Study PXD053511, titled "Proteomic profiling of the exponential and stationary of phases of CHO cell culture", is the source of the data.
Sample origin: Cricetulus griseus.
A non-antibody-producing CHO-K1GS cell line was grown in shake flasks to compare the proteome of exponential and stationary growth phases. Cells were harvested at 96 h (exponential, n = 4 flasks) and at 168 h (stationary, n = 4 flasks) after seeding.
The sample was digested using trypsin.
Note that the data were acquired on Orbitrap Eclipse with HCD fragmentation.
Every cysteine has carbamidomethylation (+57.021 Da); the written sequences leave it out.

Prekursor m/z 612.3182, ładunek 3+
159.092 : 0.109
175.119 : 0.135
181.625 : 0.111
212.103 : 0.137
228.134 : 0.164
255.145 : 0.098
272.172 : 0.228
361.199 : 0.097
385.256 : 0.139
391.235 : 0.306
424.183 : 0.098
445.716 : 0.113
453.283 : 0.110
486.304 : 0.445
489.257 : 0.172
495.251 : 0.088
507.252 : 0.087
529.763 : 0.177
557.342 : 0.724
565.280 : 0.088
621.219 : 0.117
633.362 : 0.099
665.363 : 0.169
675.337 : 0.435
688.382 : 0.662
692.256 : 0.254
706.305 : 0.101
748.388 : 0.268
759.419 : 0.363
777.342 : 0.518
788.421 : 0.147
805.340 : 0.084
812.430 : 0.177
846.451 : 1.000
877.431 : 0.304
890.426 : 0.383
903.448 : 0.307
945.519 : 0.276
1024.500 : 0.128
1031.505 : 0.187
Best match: VQAEDYALVSAMATLPR, 99%
Elemental formula: C80H131N21O26S
Theoretical neutral mass: 1833.9295 Da
Precursor error: +1.8 ppm
Intensity explained: 54%
Cleavages seen: 12 of 16
Source protein: Methionine--tRNA ligase, mitochondrial (Mars2, G3HL10)
Residues: 435-451
Organism: Cricetulus griseus
Order taken from the database: V1-Q2, A3-Y6
Ion assignments:
159.092 : 0.109 ?
175.119 : 0.135 y1
181.625 : 0.111 ?
212.103 : 0.137 ?
228.134 : 0.164 b2
255.145 : 0.098 y2-NH3
272.172 : 0.228 y2
361.199 : 0.097 ?
385.256 : 0.139 y3
391.235 : 0.306 ?
424.183 : 0.098 ?
445.716 : 0.113 ?
453.283 : 0.110 ?
486.304 : 0.445 y4
489.257 : 0.172 ?
495.251 : 0.088 ?
507.252 : 0.087 ?
529.763 : 0.177 ?
557.342 : 0.724 y5
565.280 : 0.088 ?
621.219 : 0.117 ?
633.362 : 0.099 ?
665.363 : 0.169 ?
675.337 : 0.435 ?
688.382 : 0.662 y6
692.256 : 0.254 ?
706.305 : 0.101 b6
748.388 : 0.268 ?
759.419 : 0.363 y7
777.342 : 0.518 b7
788.421 : 0.147 ?
805.340 : 0.084 ?
812.430 : 0.177 ?
846.451 : 1.000 y8
877.431 : 0.304 ?
890.426 : 0.383 b8
903.448 : 0.307 ?
945.519 : 0.276 y9
1024.500 : 0.128 ?
1031.505 : 0.187 ?
Likely also present: M[+15.9949]TDQEAIQDLWQWR (3+, m/z 612.62): y2 361.199, y3 489.257, b5 621.219, y4 675.337, b6 692.256, y5 788.421, b7 805.340, y6 903.448, y7 1031.505